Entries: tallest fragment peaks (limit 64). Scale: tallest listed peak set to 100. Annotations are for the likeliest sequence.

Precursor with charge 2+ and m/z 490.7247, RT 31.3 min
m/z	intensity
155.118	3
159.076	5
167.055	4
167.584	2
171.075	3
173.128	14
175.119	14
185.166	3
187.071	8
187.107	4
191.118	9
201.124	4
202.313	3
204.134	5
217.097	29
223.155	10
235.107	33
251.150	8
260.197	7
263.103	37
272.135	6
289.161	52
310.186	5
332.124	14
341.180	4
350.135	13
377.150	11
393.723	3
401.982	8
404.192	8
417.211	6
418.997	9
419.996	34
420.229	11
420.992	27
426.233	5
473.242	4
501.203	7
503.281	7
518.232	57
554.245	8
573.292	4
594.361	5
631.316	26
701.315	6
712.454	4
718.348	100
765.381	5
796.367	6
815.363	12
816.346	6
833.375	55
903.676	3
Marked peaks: 175.12 is y1 +R, 289.16 is y2 +N, 404.19 is y3 +D, 518.23 is y4 +N, 631.32 is y5 +L, 718.35 is y6 +S, 833.38 is y7 +D, 263.10 is b2 +FD, 350.14 is b3 +S, 272.14 is y2-17, 501.20 is y4-17, 701.32 is y6-17, 815.36 is y7-18, 816.35 is y7-17, 332.12 is b3-18, 235.11 is a2, 173.13 is int. SL-28, 201.12 is int. SL
Sequence: FDSLNDNR, 99%
PTMs: none
Elemental formula: C40H61N13O16
Mass error: -1.1 ppm
Explained intensity: 63%
Bond coverage: 7 of 7
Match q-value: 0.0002
Cleavage: one end was not made by the enzyme

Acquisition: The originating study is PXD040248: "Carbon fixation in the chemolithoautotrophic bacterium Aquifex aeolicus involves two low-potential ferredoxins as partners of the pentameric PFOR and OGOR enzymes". Sample: Aquifex aeolicus. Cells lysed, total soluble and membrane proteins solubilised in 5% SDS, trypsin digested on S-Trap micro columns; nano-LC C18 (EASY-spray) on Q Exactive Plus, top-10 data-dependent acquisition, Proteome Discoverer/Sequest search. Sample conditions: strain: VF5; material: cells; medium: SME mineral medium with thiosulfate under H2/CO2; time: late exponential phase; extract: total protein extract (5% SDS), S-Trap digestion. The protease used was trypsin. Fragmentation mode: HCD.